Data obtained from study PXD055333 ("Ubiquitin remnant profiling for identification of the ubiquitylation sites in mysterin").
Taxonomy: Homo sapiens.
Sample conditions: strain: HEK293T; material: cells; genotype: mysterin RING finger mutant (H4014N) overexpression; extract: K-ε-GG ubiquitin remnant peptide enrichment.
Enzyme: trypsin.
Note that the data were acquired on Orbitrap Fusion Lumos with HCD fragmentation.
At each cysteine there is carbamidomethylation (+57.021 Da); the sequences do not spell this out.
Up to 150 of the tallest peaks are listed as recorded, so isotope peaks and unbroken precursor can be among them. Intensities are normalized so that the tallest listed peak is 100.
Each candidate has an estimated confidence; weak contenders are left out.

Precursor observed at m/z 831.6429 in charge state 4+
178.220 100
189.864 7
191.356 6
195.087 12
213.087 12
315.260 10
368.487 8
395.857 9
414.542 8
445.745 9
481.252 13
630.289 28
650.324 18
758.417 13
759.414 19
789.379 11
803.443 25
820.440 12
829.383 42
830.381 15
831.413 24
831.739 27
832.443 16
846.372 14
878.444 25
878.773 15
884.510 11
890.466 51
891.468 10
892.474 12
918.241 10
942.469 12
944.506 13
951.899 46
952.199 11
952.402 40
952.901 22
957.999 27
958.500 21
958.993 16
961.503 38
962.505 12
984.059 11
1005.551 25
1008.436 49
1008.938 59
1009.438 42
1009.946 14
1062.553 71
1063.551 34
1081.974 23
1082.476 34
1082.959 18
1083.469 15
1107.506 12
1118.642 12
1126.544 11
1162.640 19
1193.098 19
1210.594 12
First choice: GHGDSVDQLCWHPSNPDLFVTASGDK[GG]TIR
Match confidence: fairly high, 90%
Alternative assignments: none
Formula: C142H215N43O48S | Matched intensity: 50% | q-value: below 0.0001 | Protein match: THO complex subunit 3 (THOC3, Q96J01) | Precursor neutral mass: 3322.542 Da | Order taken from the database: G1-H2, G3-D17, G24-R29
Assignments: b2 (195.087) | y7++ (445.745) | y8++ (481.252) | y6 (803.443) | y7 (890.466) | y7 isotope (891.468) | b17++ (951.899) | b17++ isotope (952.402) | b17++ 2nd isotope (952.901) | y17-NH3++ (957.999) | y17-NH3++ isotope (958.500) | y17-NH3++ 2nd isotope (958.993) | y8 (961.503) | y8 isotope (962.505) | b18++ (1008.436) | b18++ isotope (1008.938) | b18++ 2nd isotope (1009.438) | b18++ 3rd isotope (1009.946) | y9 (1062.553) | y9 isotope (1063.551) | b19++ (1081.974) | b19++ isotope (1082.476)